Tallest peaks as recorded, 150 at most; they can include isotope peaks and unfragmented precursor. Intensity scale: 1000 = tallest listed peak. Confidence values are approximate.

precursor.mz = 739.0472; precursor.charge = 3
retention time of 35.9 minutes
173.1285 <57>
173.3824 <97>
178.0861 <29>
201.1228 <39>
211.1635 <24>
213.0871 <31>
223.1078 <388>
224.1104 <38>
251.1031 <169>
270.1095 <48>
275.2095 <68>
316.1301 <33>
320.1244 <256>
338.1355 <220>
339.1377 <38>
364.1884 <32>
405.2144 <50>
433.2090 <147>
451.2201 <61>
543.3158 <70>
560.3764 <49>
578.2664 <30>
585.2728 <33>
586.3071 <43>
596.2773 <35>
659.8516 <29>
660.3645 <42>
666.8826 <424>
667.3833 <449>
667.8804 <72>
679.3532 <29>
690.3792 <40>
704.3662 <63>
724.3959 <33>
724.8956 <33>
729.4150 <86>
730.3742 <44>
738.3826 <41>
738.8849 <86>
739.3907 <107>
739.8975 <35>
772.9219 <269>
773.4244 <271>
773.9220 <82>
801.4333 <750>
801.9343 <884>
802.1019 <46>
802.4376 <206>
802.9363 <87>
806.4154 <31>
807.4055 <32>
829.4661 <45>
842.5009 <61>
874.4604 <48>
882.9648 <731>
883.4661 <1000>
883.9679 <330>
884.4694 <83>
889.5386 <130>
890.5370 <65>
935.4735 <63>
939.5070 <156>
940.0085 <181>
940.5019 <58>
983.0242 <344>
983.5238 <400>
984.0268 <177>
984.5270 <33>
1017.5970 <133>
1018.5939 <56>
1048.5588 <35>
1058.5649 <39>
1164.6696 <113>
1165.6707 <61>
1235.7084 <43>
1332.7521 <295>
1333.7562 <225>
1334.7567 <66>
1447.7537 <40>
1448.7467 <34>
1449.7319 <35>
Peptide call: SYSLYGPDPAFQSEITALKK, very strong, 99%
PTMs: none
Elemental formula: C102H155N23O32
Share of listed intensity explained: 87%
Bond coverage: 13 of 19
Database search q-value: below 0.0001
Protein match: ATP-dependent zinc metalloprotease FtsH (ftsH1, A0A0D8FZ00)
Precursor neutral mass: 2214.120 Da
Residues whose order the peaks leave open: S1-Y2, S13-I15, T16-L18
Peak labels:
173.1285  internal SL-CO
201.1228  internal SL
213.0871  internal PD
223.1078  a2+
224.1104  a2+ 13C
251.1031  b2+
270.1095  internal GPD
275.2095  y2+
320.1244  b3-H2O+
338.1355  b3+
339.1377  b3+ 13C
364.1884  internal YSL
433.2090  b4-H2O+
451.2201  b4+
560.3764  y5+
596.2773  b5-H2O+
666.8826  y12++
667.3833  y12++ 13C
667.8804  y12++ 13C2
724.3959  y13++
724.8956  y13++ 13C
772.9219  y14++
773.4244  y14++ 13C
773.9220  y14++ 13C2
801.4333  y15++
801.9343  y15++ 13C
802.4376  y15++ 13C2
802.9363  y15++ 13C3
882.9648  y16++
883.4661  y16++ 13C
883.9679  y16++ 13C2
884.4694  y16++ 13C3
889.5386  y8+
890.5370  y8+ 13C
939.5070  y17++
940.0085  y17++ 13C
940.5019  y17++ 13C2
983.0242  y18++
983.5238  y18++ 13C
984.0268  y18++ 13C2
984.5270  y18++ 13C3
1017.5970  y9+
1018.5939  y9+ 13C
1164.6696  y10+
1165.6707  y10+ 13C
1235.7084  y11+
1332.7521  y12+
1333.7562  y12+ 13C
1334.7567  y12+ 13C2

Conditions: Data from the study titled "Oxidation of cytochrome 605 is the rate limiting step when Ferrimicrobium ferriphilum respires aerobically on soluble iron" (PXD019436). Species of origin: Ferrimicrobium acidiphilum DSM 19497. Experimental condition: strain: DSM 19497; material: cells. Proteolysis: trypsin. Note that the data were acquired on Orbitrap Fusion with HCD fragmentation.